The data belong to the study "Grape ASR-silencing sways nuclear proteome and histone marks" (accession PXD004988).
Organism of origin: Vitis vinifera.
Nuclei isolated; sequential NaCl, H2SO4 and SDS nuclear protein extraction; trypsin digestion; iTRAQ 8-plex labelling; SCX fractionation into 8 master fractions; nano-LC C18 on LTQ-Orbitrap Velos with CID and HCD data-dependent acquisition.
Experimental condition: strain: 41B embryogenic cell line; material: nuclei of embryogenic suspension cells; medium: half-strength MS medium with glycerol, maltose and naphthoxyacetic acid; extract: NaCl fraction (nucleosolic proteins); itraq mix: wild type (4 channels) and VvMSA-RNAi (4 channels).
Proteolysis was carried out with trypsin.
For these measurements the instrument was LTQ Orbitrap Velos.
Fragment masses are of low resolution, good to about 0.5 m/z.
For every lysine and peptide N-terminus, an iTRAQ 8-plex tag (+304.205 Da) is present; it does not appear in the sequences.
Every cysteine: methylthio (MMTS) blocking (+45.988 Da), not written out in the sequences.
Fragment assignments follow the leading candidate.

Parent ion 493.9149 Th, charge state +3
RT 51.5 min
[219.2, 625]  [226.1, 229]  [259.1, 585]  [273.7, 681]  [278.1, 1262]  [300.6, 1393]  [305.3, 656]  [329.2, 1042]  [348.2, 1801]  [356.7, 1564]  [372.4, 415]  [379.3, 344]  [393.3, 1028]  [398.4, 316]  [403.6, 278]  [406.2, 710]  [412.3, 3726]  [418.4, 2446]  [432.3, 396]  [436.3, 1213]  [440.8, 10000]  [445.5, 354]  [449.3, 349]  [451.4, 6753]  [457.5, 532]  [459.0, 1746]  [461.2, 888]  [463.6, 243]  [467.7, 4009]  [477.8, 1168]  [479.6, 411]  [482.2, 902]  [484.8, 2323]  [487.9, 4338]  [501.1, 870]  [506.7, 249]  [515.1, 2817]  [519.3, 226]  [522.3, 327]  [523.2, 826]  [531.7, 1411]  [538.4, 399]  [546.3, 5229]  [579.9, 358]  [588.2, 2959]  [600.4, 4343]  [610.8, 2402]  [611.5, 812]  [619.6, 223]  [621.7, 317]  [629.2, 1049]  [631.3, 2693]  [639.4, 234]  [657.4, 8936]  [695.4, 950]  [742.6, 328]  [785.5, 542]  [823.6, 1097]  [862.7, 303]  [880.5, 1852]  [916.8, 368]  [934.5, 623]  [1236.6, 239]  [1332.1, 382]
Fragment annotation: 451.4 (y1) | 226.1 (y1^2+) | 600.4 (y2) | 300.6 (y2^2+) | 657.4 (y3) | 329.2 (y3^2+) | 785.5 (y4) | 393.3 (y4^2+) | 934.5 (y5) | 467.7 (y5^2+) | 531.7 (y6^2+) | 418.4 (b1) | 546.3 (b2) | 695.4 (b3) | 348.2 (b3^2+) | 823.6 (b4) | 412.3 (b4^2+) | 880.5 (b5) | 440.8 (b5^2+) | 639.4 (y3-H2O) | 487.9 (prec-H2O^3+)
First choice: LQCQGCK, 0.98
PTMs: only the fixed ones | Elemental formula: C46[13C]14H106N16[15N]2O16S4 | Bond coverage: 6 of 6 | Measured neutral mass: 1478.723 Da